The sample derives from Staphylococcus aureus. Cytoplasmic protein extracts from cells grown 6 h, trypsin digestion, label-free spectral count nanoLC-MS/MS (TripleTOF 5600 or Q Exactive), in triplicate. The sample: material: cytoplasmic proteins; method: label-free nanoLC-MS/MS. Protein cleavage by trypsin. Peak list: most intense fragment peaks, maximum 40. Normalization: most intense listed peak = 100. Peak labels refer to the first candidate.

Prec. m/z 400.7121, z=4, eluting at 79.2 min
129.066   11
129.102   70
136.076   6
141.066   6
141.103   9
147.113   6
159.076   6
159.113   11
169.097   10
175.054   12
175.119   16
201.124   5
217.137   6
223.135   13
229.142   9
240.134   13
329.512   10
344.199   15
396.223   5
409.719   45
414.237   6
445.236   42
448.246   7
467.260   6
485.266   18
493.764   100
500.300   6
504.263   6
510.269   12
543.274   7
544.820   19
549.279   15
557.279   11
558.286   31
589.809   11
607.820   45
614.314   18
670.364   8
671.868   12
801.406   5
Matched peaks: 129.07 b_2; 141.10 internal PA-CO; 169.10 internal PA; 175.12 y_1; 223.14 y_3^2+; 329.51 y_8^3+; 344.20 y_5^2+; 409.72 y_6^2+; 414.24 internal GEKV; 445.24 y_7^2+; 448.25 y_11^3+; 467.26 b_5-H2O; 493.76 y_8^2+; 510.27 y_13^3+; 549.28 y_9-H2O^2+; 557.28 y_4-NH3; 558.29 y_9^2+; 607.82 y_10^2+; 614.31 b_6; 670.36 y_5-NH3; 671.87 y_11^2+; 801.41 y_6-NH3
Top candidate: AGEKVEPAMIENRR
Match confidence: 0.99
Runners-up: none in contention
PTMs: none
Molecular formula: C66H114N22O22S
Theoretical neutral mass: 1598.8199 Da
Mass error: -0.4 ppm
Source protein: Elongation factor P (efp, P64038)
Protein positions: 56-69
Order not fixed by the main ion series: I10-E11, N12-R13